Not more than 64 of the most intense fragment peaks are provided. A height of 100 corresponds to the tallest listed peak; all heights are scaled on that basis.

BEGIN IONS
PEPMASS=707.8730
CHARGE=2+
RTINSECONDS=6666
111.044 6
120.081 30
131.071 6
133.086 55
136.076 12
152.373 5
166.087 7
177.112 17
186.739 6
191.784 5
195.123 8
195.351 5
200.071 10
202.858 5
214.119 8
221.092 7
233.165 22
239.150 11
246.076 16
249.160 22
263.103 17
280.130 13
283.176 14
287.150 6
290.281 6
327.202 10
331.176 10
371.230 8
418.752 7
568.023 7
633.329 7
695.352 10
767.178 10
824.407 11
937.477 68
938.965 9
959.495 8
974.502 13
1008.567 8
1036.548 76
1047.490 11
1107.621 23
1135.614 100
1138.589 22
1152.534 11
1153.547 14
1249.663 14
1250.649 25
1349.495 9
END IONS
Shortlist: {"IYFDRIEVVNF": "very high, 99%"}
Mods: none; Chemical formula: C68H99N15O18; Precursor mass error: +1.6 ppm; Explained intensity: 54%; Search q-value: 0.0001; From protein: Erlin-2 (ERLIN2, O94905); Position in protein: 84-94; Species: Homo sapiens; Residues whose order the peaks leave open: I1-Y2, F3-R5, I6-E7
Peak annotations: 120.081 immonium F, 136.076 immonium Y, 166.087 y1+, 214.119 int. VN, 249.160 a2+, 263.103 y2-NH3+, 280.130 y2+, 695.352 b5+, 937.477 b7+, 974.502 y8-NH3+, 1036.548 b8+, 1107.621 a9+, 1135.614 b9+, 1138.589 y9+, 1249.663 b10+

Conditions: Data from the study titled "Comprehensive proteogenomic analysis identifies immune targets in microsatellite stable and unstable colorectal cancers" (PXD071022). This sample is of Homo sapiens origin. There was no protease digestion in this experiment. The instrument in this experiment was Orbitrap Ascend.